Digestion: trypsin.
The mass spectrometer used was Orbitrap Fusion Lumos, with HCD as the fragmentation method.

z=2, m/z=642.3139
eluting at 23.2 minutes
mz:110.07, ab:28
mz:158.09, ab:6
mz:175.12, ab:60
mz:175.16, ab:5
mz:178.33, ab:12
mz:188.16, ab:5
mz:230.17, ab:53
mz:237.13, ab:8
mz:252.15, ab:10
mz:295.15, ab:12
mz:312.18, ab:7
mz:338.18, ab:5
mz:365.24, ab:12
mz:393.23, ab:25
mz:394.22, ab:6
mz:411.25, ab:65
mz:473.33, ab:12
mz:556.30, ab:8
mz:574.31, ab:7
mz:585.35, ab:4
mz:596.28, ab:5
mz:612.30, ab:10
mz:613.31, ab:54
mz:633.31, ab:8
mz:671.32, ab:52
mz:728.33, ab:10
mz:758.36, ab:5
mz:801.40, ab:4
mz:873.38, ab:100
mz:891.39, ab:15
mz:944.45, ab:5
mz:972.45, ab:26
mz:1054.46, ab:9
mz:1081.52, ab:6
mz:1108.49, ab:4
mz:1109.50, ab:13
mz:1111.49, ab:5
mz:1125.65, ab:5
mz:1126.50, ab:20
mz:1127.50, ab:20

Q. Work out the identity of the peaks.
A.
mz,ion
175.12,y1
312.18,y2
411.25,y3
613.31,y5
728.33,y6
891.39,y7
393.23,b1
556.30,b2
671.32,b3
758.36,b4
873.38,b5
972.45,b6
1109.50,b7
158.09,y1-NH3
295.15,y2-NH3
394.22,y3-NH3
596.28,y5-NH3
365.24,a1
944.45,a6
1081.52,a7
633.31,prec-H2O++
237.13,internal VH
110.07,imm(H)
230.17,intact tag

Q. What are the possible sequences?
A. [TMT6plex]-YYN[Deamidated]SDVHR
Confidence: 0.99

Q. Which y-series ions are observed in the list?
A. y1, y2, y3, y5, y6 and y7.

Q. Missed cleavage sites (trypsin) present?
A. None.